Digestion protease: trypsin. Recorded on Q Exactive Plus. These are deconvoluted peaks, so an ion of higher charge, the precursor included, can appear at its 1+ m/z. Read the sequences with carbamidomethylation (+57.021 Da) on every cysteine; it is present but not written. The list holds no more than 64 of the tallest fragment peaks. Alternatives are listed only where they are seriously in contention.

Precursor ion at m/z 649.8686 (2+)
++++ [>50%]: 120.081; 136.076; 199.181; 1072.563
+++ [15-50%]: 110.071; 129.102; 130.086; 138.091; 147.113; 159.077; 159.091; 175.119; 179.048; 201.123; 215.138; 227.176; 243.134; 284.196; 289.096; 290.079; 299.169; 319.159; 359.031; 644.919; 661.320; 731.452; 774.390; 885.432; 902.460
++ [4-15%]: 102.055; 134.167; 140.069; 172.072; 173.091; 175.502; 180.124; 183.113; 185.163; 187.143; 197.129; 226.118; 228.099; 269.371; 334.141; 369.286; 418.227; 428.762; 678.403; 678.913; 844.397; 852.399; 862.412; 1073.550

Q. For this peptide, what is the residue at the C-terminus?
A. K, that is, lysine.

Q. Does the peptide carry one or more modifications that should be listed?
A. No.

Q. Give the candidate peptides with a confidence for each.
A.
1. ILGLQIDQVDGK (very high)

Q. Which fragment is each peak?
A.
199.181: a2+
1072.563: y10+
129.102: y1-H2O+
147.113: y1+
284.196: b3+
227.176: b2+
774.390: y7+
661.320: y6+
885.432: y8-NH3+
130.086: y1-NH3+
299.169: internal-GLQ
319.159: y3+
902.460: y8+
418.227: y4+

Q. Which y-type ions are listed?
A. y1, y3, y4, y6, y7, y8 and y10.

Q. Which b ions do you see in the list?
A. b2 and b3.

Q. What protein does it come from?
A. Alkaline phosphatase D (SAMN05444388_10154, A0A1M5FQN9), residues 379 to 390.

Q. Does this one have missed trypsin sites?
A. It has none.